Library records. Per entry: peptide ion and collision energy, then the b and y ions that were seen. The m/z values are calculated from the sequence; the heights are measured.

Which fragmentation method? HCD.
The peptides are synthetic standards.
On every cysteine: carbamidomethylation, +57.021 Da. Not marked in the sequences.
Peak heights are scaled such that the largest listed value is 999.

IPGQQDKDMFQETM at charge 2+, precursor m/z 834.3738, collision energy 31
150.058 = 573 <y1>
211.144 = 280 <b2>
251.106 = 999 <y2>
268.166 = 115 <b3>
380.149 = 119 <y3>
396.224 = 217 <b4>
441.719 = 110 <b8²⁺>
507.240 = 93 <b9²⁺>
508.207 = 222 <y4>
580.774 = 69 <b10²⁺>
639.310 = 371 <b6>
644.803 = 235 <b11²⁺>
655.276 = 84 <y5>
709.324 = 530 <b12²⁺>
759.848 = 355 <b13²⁺>
767.405 = 158 <b7>
777.832 = 842 <y13²⁺>
882.432 = 267 <b8>
1013.472 = 329 <b9>
1029.438 = 118 <y8>
1144.465 = 124 <y9>
1160.541 = 432 <b10>
1272.524 = 76 <y10>
1288.599 = 330 <b11>
1417.642 = 148 <b12>
1457.604 = 224 <y12>
1554.656 = 63 <y13>

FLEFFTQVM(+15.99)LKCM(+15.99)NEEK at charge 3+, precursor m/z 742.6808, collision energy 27
147.113 = 191 <y1>
261.160 = 498 <b2>
276.155 = 51 <y2>
390.202 = 177 <b3>
477.705 = 19 <y7²⁺>
537.271 = 49 <b4>
607.764 = 40 <y9²⁺>
657.299 = 60 <y10²⁺>
684.339 = 20 <b5>
721.328 = 102 <y11²⁺>
771.852 = 359 <y12²⁺>
826.307 = 59 <y6>
845.386 = 459 <y13²⁺>
918.920 = 555 <y14²⁺>
954.402 = 68 <y7>
983.441 = 999 <y15²⁺>
1012.514 = 27 <b8>
1039.983 = 121 <y16²⁺>
1040.465 = 98 <b16²⁺>
1067.486 = 43 <y8>
1214.521 = 72 <y9>

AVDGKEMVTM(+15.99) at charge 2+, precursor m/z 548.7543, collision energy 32
166.053 = 999 <y1>
171.113 = 332 <b2>
267.101 = 743 <y2>
286.140 = 41 <b3>
343.161 = 14 <b4>
366.169 = 45 <y3>
366.173 = 45 <b7²⁺>
471.256 = 49 <b5>
497.210 = 44 <y4>
513.236 = 26 <y9²⁺>
600.299 = 117 <b6>
626.252 = 34 <y5>
731.339 = 141 <b7>
754.347 = 25 <y6>
811.369 = 146 <y7>
830.408 = 146 <b8>
926.396 = 644 <y8>
931.455 = 62 <b9>

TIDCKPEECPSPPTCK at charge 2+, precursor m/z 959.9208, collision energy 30
147.113 = 12 <y1>
215.139 = 110 <b2>
307.143 = 85 <y2>
330.166 = 103 <b3>
408.191 = 32 <y3>
490.197 = 162 <b4>
505.244 = 97 <y4>
602.297 = 666 <y5>
618.292 = 118 <b5>
651.279 = 41 <y11²⁺>
689.329 = 28 <y6>
715.326 = 97 <y12²⁺>
786.381 = 178 <y7>
795.341 = 291 <y13²⁺>
844.387 = 38 <b7>
852.855 = 253 <y14²⁺>
946.412 = 148 <y8>
973.430 = 49 <b8>
1075.455 = 75 <y9>
1133.460 = 77 <b9>
1204.497 = 40 <y10>
1301.550 = 999 <y11>
1317.545 = 135 <b11>
1429.645 = 42 <y12>
1589.676 = 17 <y13>
1704.703 = 32 <y14>

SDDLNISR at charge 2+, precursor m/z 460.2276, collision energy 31
175.119 = 171 <y1>
203.066 = 478 <b2>
262.151 = 332 <y2>
318.093 = 629 <b3>
375.235 = 335 <y3>
431.177 = 19 <b4>
489.278 = 999 <y4>
545.220 = 14 <b5>
602.362 = 566 <y5>
658.304 = 4 <b6>
717.389 = 929 <y6>
832.416 = 167 <y7>

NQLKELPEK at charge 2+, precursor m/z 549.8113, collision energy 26
147.113 = 358 <y1>
243.109 = 774 <b2>
276.155 = 32 <y2>
356.193 = 289 <b3>
373.208 = 634 <y3>
428.761 = 37 <y7²⁺>
484.288 = 152 <b4>
486.292 = 372 <y4>
492.790 = 203 <y8²⁺>
613.330 = 183 <b5>
615.335 = 341 <y5>
726.414 = 495 <b6>
743.430 = 612 <y6>
856.514 = 999 <y7>
952.510 = 294 <b8>

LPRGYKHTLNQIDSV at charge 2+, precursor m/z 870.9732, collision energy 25
205.118 = 32 <y2>
433.229 = 25 <y4>
561.288 = 43 <y5>
587.330 = 46 <b5>
654.862 = 255 <b11²⁺>
675.331 = 71 <y6>
711.404 = 510 <b12²⁺>
715.425 = 182 <b6>
765.905 = 43 <y13²⁺>
768.918 = 999 <b13²⁺>
812.434 = 305 <b14²⁺>
852.484 = 104 <b7>
889.463 = 51 <y8>
953.532 = 51 <b8>
1026.521 = 141 <y9>
1066.616 = 112 <b9>
1180.659 = 41 <b10>

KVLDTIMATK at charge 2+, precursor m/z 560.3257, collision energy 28
147.113 = 148 <y1>
228.171 = 113 <b2>
248.160 = 95 <y2>
319.198 = 84 <y3>
341.255 = 45 <b3>
450.238 = 102 <y4>
456.282 = 65 <b4>
487.273 = 19 <b9²⁺>
557.329 = 15 <b5>
563.322 = 41 <y5>
664.370 = 154 <y6>
670.413 = 40 <b6>
779.397 = 257 <y7>
801.454 = 38 <b7>
872.491 = 82 <b8>
892.481 = 999 <y8>
973.539 = 77 <b9>
991.549 = 461 <y9>

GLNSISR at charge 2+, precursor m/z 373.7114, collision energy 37
171.113 = 225 <b2>
175.119 = 699 <y1>
262.151 = 535 <y2>
375.235 = 251 <y3>
462.267 = 528 <y4>
576.310 = 999 <y5>

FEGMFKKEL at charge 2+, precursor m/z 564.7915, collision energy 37
132.102 = 313 <y1>
277.118 = 999 <b2>
332.705 = 67 <y5²⁺>
334.140 = 955 <b3>
389.239 = 726 <y3>
398.225 = 44 <y6²⁺>
426.736 = 135 <y7²⁺>
465.180 = 100 <b4>
491.257 = 83 <y8²⁺>
517.334 = 506 <y4>
664.403 = 338 <y5>
795.443 = 73 <y6>
852.465 = 397 <y7>
868.439 = 93 <b7>
981.507 = 141 <y8>

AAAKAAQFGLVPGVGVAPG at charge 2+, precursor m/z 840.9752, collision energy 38
143.081 = 35 <b2>
173.092 = 999 <y2>
214.119 = 36 <b3>
244.129 = 177 <y3>
342.214 = 49 <b4>
400.219 = 6 <y5>
408.722 = 24 <b9²⁺>
413.251 = 107 <b5>
465.264 = 14 <b10²⁺>
484.288 = 75 <b6>
499.287 = 7 <y6>
612.346 = 63 <b7>
653.362 = 60 <y8>
752.430 = 9 <y9>
759.415 = 35 <b8>
816.436 = 75 <b9>
922.536 = 6 <y11>
929.520 = 113 <b10>
1028.589 = 132 <b11>
1182.663 = 10 <b13>
1281.731 = 8 <b14>
1338.753 = 10 <b15>